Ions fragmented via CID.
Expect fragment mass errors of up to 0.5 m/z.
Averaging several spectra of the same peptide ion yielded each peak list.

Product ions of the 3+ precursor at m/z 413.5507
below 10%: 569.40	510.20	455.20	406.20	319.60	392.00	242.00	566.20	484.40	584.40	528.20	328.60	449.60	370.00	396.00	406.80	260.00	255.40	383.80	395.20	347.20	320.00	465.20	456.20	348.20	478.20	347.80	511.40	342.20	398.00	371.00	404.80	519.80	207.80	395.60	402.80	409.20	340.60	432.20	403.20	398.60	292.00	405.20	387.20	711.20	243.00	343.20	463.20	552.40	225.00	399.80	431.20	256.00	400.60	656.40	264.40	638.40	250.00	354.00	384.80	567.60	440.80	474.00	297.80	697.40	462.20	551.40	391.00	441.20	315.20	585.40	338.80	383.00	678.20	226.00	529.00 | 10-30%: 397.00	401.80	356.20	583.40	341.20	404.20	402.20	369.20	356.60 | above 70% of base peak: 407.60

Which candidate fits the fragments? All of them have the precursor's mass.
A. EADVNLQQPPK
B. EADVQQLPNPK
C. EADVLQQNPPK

Best fit: C
Ion matches (b and y): 5 for A, 3 for B and 10 for C.

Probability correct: 99%
Annotation:
p-18(3+): 407.60
b4-18: 397.00
y6(2+): 356.20
y5: 583.40
y3: 341.20
y7-17(2+) or y7-18(2+): 404.20
y4: 455.20
y5 13C: 584.40
b5: 528.20
b4-18 13C: 398.00